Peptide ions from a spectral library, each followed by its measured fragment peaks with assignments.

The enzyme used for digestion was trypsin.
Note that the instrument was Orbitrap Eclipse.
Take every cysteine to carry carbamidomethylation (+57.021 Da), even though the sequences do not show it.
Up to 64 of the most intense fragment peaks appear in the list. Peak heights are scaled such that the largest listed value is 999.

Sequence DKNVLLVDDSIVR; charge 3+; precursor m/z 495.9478
95.529 = 32
123.485 = 37
129.102 = 49
135.969 = 35
140.154 = 40
148.191 = 69
148.204 = 50
148.213 = 88
148.226 = 166
148.236 = 421
148.243 = 240
148.246 = 327
148.253 = 356
148.262 = 98
148.269 = 43
148.275 = 110
148.298 = 69
153.967 = 35
161.096 = 148
169.133 = 382
175.119 = 128 [y1]
175.948 = 40
181.592 = 187
185.165 = 84
187.107 = 63
197.128 = 198
199.181 = 48
210.026 = 62
215.103 = 50
231.062 = 87
252.943 = 54
270.145 = 45
281.915 = 47
299.996 = 80
307.143 = 78
309.189 = 46
327.203 = 56 [NVL internal]
361.193 = 53
387.273 = 124 [y3]
402.218 = 61 [y7 2+]
440.287 = 75 [NVLL internal]
457.242 = 182 [b4]
471.257 = 64
474.303 = 261 [y4]
481.209 = 77
485.293 = 54
501.018 = 56
513.730 = 78
514.951 = 54
542.328 = 76 [a5]
570.325 = 324 [b5]
589.331 = 295 [y5]
657.031 = 62
683.265 = 196
683.409 = 427 [b6]
686.349 = 60 [y6-H2O]
704.357 = 999 [y6]
721.379 = 67
796.352 = 385
798.316 = 63
803.426 = 413 [y7]
895.420 = 118
916.507 = 118 [y8]
1263.909 = 61
Confidence: 0.99